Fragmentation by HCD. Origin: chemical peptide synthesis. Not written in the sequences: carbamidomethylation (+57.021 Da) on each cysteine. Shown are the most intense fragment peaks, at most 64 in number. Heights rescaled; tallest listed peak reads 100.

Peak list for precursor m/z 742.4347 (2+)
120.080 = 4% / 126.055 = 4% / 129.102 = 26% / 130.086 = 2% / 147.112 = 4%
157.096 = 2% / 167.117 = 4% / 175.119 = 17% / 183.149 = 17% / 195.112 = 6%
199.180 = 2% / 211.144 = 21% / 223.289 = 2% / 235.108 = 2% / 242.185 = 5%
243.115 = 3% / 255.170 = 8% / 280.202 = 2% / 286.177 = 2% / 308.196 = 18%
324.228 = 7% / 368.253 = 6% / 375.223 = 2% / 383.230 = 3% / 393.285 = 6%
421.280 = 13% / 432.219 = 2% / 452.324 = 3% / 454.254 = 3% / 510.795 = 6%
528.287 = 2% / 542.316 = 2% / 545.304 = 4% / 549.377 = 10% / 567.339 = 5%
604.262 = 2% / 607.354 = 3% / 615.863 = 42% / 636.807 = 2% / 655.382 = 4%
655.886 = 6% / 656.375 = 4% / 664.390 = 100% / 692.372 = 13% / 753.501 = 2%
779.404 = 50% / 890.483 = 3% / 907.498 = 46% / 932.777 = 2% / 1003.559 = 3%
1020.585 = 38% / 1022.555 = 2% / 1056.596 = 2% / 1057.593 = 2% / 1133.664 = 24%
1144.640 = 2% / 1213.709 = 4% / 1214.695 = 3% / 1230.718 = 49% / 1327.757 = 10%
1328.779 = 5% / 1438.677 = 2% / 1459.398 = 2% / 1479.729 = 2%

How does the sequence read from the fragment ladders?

Precursor m/z 742.4347, charge 2+, neutral mass 1482.855 Da.

y series (read from the C-terminus; start 19.018, water plus a proton):
y1 175.119: +156.101 = R
y3 432.219: +257.100 = a mass that would fit A + W, or C(+57.02) + P, or E + Q
y4 545.304: +113.085 = L/I
y5 692.372: +147.068 = F
y6 779.404: +87.032 = S
y7 907.498: +128.094 = K
y8 1020.585: +113.087 = L/I
y9 1133.664: +113.079 = L/I
y10 1230.718: +97.054 = P
Remainder from the last y ion to MH+: 253.14 = a mass that would fit P + R

Together the steps give [gap 253.14]PLLKSFL[gap 257.100]R, with each open stretch written as its mass. Mass does not tell L from I, so L stands for either.

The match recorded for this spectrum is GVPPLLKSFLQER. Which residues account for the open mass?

GVP weighs 253.143, for the gap of 253.14.
QE weighs 257.101, for the gap of 257.100.
Total: 1482.856 Da calculated, 1482.855 Da from the precursor.

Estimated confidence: very high, 99%
Marked peaks: 120.080 imm. F | 129.102 a2 | 157.096 b2 | 167.117 internal PP-CO | 175.119 y1 | 183.149 internal PL-CO | 195.112 internal PP | 211.144 internal PL | 235.108 internal SF | 242.185 internal LK | 308.196 internal PPL | 324.228 internal PLL | 421.280 internal PPLL | 432.219 y3 | 452.324 internal PLLK | 454.254 y7(2+) | 510.795 y8(2+) | 545.304 y4 | 549.377 internal PPLLK | 567.339 y9(2+) | 607.354 y10-NH3(2+) | 615.863 y10(2+) | 655.382 b12(2+) | 655.886 b12(2+) iso1 | 664.390 y11(2+) | 692.372 y5 | 779.404 y6 | 907.498 y7 | 1003.559 y8-NH3 | 1020.585 y8 | 1133.664 y9 | 1230.718 y10